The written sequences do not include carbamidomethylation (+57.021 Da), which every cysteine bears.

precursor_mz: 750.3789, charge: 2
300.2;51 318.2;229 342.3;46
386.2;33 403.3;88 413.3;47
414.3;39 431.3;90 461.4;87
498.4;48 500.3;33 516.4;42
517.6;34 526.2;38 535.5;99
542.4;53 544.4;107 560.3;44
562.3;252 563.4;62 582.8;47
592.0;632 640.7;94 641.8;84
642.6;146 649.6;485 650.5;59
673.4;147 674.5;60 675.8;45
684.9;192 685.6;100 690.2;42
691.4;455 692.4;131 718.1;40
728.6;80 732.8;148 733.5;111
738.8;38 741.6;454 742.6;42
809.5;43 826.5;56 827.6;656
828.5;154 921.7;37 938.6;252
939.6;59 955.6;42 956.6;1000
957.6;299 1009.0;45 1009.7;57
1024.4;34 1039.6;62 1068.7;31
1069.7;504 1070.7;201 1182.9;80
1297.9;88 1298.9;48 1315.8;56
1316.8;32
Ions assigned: 461.4 y3 +FER(+10.01); 562.3 y4 +T; 691.4 y5 +E; 827.6 y6 +K(+8.01); 956.6 y7 +E; 1069.7 y8 +L; 535.5 y8 2+; 1182.9 y9 +L; 592.0 y9 2+; 1297.9 y10 +D; 649.6 y10 2+; 684.9 y11 2+ +A; 318.2 b3 +MAD; 431.3 b4 +L; 544.4 b5 +L; 673.4 b6 +E; 938.6 b8 +K(+8.01)E; 1039.6 b9 +T; 1315.8 b11 +FE; 300.2 b3-H2O; 413.3 b4-H2O; 921.7 b8-NH3; 403.3 a4; 516.4 a5; 741.6 prec-H2O 2+; 563.4 y4 isotope; 674.5 b6 isotope; 692.4 y5 isotope; 828.5 y6 isotope; 957.6 y7 isotope; 1070.7 y8 isotope; 1298.9 y10 isotope; 1316.8 b11 isotope
Match: MADLLEK(+8.01)ETFER(+10.01) (high, 99%)
PTMs: a heavy SILAC label on K7 and a heavy SILAC label on R12 | Molecular formula: C52[13C]12H104N10[15N]6O22S | Theoretical neutral mass: 1498.7456 Da | Precursor mass error: -1.6 ppm | Cleavages seen: 10 of 11 | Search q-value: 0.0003 | Source protein: Adenylosuccinate synthetase (purA, P65884) | Species: Staphylococcus aureus | Observed mass: 1498.743 Da | Residues whose order the peaks leave open: F10-E11

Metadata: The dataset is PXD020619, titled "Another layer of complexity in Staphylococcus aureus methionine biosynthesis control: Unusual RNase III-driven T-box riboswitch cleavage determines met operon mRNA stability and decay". Source organism: Staphylococcus aureus subsp. aureus str. Newman. Protease: trypsin. Fragmentation = CID. Expect fragment mass errors of up to 0.5 m/z.